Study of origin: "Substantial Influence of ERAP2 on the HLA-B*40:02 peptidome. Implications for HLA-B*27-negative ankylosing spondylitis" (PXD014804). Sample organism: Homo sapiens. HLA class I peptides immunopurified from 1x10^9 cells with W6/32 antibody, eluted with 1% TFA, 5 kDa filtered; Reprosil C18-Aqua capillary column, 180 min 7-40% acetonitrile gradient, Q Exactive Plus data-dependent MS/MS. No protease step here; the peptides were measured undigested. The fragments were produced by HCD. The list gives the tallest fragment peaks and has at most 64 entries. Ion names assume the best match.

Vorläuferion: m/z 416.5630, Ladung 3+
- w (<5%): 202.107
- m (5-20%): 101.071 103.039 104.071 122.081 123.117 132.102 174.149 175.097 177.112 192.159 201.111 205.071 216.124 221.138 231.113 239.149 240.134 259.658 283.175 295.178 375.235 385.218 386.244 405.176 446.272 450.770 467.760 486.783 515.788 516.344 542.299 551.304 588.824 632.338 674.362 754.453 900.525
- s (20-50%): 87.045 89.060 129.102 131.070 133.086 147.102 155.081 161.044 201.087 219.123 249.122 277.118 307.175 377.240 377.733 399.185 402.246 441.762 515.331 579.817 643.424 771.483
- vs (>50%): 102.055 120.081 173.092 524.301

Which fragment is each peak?
y1 at 132.102 | y3 at 402.246 | y4 at 515.331 | y5 at 643.424 | y6 at 771.483 | y6(2+) at 386.244 | y7 at 900.525 | y7(2+) at 450.770 | y8(2+) at 524.301 | y9(2+) at 588.824 | b2 at 201.087 | y3-17 at 385.218 | y6-17 at 754.453 | y6-17(2+) at 377.733 | y7-18(2+) at 441.762 | y8-17(2+) at 515.788 | y9-18(2+) at 579.817 | a2 at 173.092 | int(FEQ) at 405.176 | immonium Q at 101.071 | immonium E at 102.055 | immonium F at 120.081

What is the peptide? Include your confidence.
AEFEQKINRL
ID confidence: 0.99
Probably mixed in: FERIAGEASRL [z=3] - b2 at 277.118 | y3 at 375.235 | y4 at 446.272 | y6 at 632.338 | b6 at 674.362